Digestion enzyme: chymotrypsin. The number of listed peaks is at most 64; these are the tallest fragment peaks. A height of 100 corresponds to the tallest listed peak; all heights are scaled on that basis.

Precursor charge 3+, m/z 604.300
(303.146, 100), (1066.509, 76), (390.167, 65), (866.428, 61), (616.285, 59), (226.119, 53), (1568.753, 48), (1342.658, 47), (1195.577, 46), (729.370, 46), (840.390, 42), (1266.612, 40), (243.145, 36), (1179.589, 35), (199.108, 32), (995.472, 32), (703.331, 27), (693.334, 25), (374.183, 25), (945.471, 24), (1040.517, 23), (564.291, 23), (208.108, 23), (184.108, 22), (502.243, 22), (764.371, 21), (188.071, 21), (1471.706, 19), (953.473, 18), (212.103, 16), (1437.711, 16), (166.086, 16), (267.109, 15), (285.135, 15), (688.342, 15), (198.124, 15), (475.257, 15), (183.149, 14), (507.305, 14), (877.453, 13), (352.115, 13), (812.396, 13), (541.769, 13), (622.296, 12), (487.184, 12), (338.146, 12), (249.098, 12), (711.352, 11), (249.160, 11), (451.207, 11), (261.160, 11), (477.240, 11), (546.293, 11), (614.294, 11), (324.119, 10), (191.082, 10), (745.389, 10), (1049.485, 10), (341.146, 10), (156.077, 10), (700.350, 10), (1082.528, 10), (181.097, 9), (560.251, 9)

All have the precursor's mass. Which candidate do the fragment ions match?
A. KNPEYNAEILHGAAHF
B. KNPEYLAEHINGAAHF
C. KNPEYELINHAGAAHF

KNPEYLAEHINGAAHF, labeled B.

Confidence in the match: confident
Peaks accounted for:
m/z 303.146: y2
m/z 1066.509: y10
m/z 390.167: PEY internal
m/z 866.428: y8
m/z 616.285: y6
m/z 226.119: b2-17
m/z 1568.753: y14
m/z 1342.658: y12
m/z 729.370: y7
m/z 243.145: b2
m/z 1179.589: y11
m/z 995.472: y9
m/z 703.331: PEYLAE internal
m/z 374.183: y3
m/z 945.471: b8
m/z 184.108: NP-28 internal
m/z 502.243: y5
m/z 1471.706: y13
m/z 212.103: NP internal
m/z 1437.711: b13
m/z 166.086: y1
m/z 267.109: EH internal
m/z 285.135: y2-18
m/z 541.769: b9^2
m/z 338.146: AEH internal
m/z 249.098: EH-18 internal
m/z 614.294: b5-18
m/z 745.389: b6
m/z 1049.485: y10-17
m/z 341.146: NPE internal
m/z 1082.528: b9